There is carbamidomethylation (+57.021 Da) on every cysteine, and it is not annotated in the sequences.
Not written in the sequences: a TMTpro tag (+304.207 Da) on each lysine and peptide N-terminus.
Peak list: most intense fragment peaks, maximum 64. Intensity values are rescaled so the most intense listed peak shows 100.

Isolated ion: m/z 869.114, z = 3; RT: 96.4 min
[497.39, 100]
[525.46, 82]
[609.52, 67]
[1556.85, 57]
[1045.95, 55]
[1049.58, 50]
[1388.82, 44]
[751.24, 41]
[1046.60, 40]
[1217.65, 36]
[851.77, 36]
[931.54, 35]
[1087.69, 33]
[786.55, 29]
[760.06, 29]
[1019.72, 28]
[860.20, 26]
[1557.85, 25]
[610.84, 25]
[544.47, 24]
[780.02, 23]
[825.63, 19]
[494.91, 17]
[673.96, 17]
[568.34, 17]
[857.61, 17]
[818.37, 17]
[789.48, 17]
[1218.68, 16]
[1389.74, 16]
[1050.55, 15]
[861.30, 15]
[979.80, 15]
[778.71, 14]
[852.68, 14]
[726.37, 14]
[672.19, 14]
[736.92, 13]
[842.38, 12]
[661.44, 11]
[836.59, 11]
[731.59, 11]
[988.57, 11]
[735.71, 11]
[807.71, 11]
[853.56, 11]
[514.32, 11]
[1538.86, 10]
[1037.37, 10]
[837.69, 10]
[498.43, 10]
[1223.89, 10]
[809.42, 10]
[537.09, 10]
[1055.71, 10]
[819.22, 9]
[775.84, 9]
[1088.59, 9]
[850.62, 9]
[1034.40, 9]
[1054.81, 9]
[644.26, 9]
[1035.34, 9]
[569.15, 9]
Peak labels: y5 at 497.39 | y5 13C at 498.43 | y11²⁺ at 525.46 | y6 at 568.34 | y13²⁺ at 609.52 | b4 at 661.44 | y14²⁺ at 673.96 | y8 at 726.37 | y15²⁺ at 731.59 | y16²⁺ at 760.06 | b6 at 789.48 | y17²⁺ at 809.42 | b8 at 931.54 | b9 at 988.57 | b20²⁺ at 1019.72 | y11 at 1049.58 | y11 13C at 1050.55 | b10 at 1087.69 | b10 13C at 1088.59 | y13 at 1217.65 | y13 13C at 1218.68 | b13 at 1388.82 | b13 13C at 1389.74 | b15-H2O at 1538.86 | b15 at 1556.85 | b15 13C at 1557.85
Candidates, best first:
- LGGEAGAAGVGDEPAPPEGTAPGPAR (prob. 99%)
Modified residues: only the fixed ones
Theoretical neutral mass: 2604.3104 Da
Share of listed intensity explained: 55%
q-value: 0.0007
Protein's organism: Homo sapiens
Order taken from the database: L1-E4, A5-G6, P14-A15, P16-E18, G19-T20, P22-R26

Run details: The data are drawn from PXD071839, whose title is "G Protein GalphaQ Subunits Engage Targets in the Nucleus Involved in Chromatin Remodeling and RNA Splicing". Species: Homo sapiens. Sample conditions: strain: HEK293A; material: cells; extract: streptavidin pulldown of biotinylated proteins; multiplexed conditions: Galphaq(Q209L)-TurboID, Galphaq(wild type)-TurboID, TurboID-CaaX control. Proteins were cut into peptides with trypsin. Peptides were fragmented with CID and the spectra were recorded on Orbitrap Fusion. MS2 resolution: low (0.5 m/z tolerance).